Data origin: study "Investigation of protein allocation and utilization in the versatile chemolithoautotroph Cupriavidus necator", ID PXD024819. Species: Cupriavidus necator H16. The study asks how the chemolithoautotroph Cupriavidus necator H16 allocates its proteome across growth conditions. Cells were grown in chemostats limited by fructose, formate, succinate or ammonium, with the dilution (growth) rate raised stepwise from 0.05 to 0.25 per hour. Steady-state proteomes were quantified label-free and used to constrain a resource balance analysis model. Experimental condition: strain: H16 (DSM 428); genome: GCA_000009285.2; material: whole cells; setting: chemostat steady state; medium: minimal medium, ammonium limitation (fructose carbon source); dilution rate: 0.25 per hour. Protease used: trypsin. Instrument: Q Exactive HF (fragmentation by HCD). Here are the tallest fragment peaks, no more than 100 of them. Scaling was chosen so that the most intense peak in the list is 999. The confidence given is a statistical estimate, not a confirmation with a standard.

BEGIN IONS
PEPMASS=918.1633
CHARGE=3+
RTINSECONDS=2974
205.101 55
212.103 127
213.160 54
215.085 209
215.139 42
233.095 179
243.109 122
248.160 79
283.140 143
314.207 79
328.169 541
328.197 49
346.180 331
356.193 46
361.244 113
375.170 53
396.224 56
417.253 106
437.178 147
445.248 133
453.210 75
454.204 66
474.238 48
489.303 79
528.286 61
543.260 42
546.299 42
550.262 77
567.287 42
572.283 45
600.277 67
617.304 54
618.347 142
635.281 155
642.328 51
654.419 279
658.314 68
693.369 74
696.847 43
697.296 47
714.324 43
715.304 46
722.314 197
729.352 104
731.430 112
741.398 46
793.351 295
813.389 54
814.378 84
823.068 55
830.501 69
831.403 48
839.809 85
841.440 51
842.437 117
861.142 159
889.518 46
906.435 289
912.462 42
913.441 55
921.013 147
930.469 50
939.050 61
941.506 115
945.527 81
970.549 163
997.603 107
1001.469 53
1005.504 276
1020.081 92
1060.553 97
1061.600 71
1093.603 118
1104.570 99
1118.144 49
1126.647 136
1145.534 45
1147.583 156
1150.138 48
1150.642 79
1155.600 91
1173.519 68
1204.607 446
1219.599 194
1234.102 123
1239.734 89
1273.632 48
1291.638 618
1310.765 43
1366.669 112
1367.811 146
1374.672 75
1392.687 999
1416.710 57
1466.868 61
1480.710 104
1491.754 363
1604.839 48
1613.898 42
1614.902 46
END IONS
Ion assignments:
361.244  y_3
437.178  b_5-NH3
454.204  b_5
550.262  b_6-NH3
567.287  b_6
654.419  y_6
697.296  b_7-NH3
714.324  b_7
813.389  b_8
861.142  y_25^3
912.462  b_9
921.013  y_18^2
970.549  y_19^2
997.603  y_9
1020.081  y_20^2
1061.600  y_21-CH4SO^2
1093.603  y_21^2
1118.144  y_22-CH4SO^2
1126.647  y_10
1150.138  y_22^2
1150.642  y_22^2 iso1
1239.734  y_11
1310.765  y_12
1466.868  y_14
1613.898  y_15
1614.902  y_15 iso1
Rank 1: GNPNALM[Oxidation]VVGAVM[Oxidation]VGAIETNKPPVTLK (99%)
Modifications: oxidation on M7 and oxidation on M13; Mass error: +0.6 ppm; Intensity explained: 20%; Bond coverage: 14 of 26; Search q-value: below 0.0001; From protein: Probable extra-cytoplasmic solute receptor,putative component of transport system, tripartite tricarboxylate transport (TTT) family (H16_A3718, Q0K5E7); Residues: 88-114; Protein's organism: Cupriavidus necator; Measured neutral mass: 2751.468 Da; Stretches of unproven order: G1-N2, P3-A5, G10-V12, V14-G15, T19-K21, P22-V24, T25-K27
Apparently also in the isolation window: AGNLNFDVVIASPDTM[Oxidation]R (2+, m/z 918.45): b_3 243.109, b_4 356.193, b_6 617.304, y_5 635.281, y_6 722.314, y_7 793.351, b_8 831.403, y_8 906.435, b_9 930.469, y_9 1005.504, y_10 1104.570, y_11 1219.599, y_12 1366.669, y_13 1480.710